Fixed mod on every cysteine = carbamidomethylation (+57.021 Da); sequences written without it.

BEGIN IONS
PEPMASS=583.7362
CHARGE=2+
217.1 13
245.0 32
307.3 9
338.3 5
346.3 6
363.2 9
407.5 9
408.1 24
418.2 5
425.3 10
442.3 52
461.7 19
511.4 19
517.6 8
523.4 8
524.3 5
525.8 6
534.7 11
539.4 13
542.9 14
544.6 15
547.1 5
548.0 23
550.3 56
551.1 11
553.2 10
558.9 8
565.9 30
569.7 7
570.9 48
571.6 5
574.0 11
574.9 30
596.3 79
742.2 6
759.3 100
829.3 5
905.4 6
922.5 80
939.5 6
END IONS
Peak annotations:
ion	m/z
y6	759.3
y7	922.5
y5	596.3
b2	245.0
p-H2O(2+)	574.9
b3	408.1
y7(2+)	461.7
a2	217.1
y4	539.4
y3	425.3
b4-H2O	553.2
y7-NH3	905.4
b6	742.2
b7	829.3
y2	338.3
ID: DEYYGNSYR
Reliability: 0.99
Close rivals: none found
Mods: none
Formula: C51H67N13O19
Explained intensity: 53%
Bonds covered: 6 of 8
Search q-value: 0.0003
Measured neutral mass: 1165.458 Da
Stretches of unproven order: D1-E2, Y8-R9

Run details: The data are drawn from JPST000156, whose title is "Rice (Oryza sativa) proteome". In terms of species, the sample is from Oryza sativa. The sample: material: undifferentiated cultured cells; extract: tryptic digest; fraction: IEF fraction 1. The proteins underwent trypsin digestion. The instrument was LTQ Orbitrap. Low-resolution MS/MS; allow 0.5 m/z on fragment masses.